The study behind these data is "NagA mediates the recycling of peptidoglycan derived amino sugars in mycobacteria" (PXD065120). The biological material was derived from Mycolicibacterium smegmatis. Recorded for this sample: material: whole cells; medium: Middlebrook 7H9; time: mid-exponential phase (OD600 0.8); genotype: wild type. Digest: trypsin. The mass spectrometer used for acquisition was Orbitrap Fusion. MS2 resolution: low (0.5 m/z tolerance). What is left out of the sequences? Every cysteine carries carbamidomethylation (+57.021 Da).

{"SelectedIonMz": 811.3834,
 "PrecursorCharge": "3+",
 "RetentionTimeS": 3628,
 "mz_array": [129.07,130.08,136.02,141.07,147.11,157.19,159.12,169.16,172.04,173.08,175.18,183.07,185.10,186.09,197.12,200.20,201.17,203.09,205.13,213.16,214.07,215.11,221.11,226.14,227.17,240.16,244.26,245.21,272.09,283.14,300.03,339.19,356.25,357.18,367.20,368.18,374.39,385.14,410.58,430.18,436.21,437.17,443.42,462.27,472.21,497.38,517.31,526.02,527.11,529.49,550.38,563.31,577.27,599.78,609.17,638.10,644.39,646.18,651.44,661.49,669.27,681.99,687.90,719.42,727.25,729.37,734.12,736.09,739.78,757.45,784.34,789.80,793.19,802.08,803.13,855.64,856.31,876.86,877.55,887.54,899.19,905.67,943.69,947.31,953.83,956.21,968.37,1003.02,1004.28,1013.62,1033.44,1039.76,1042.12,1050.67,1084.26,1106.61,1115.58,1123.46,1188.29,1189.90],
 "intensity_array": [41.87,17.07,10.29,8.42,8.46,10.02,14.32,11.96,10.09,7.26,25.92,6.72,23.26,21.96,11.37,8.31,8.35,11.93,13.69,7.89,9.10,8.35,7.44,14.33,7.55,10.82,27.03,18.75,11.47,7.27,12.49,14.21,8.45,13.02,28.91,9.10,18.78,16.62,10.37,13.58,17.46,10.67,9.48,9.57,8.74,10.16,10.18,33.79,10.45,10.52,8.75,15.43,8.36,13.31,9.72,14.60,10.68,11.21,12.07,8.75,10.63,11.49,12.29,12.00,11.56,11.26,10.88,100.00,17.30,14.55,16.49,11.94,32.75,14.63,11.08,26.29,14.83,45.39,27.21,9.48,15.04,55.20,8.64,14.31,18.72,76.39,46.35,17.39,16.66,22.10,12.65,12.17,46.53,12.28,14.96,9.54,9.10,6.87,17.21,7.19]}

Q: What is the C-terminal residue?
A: Arginine, written R.

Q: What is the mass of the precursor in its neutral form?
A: 2431.128 Da, where the mass equals 3 times (m/z − 1.00728).

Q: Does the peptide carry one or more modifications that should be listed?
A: Yes, specifically oxidation on M3.

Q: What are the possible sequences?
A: TTM[Oxidation]GDTGPANPVTDDELRDVVGR
Match probability: 0.99

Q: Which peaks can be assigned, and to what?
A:
736.09	y13^2
956.21	y18^2
905.67	y17^2
1042.12	y20^2
876.86	y16^2
793.19	y14^2
175.18	y1 or a2
185.10	b2-H2O
1013.62	y19^2
430.18	y4
203.09	b2
1115.58	y21^2
943.69	y8

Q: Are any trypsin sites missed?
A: 1, located after R18.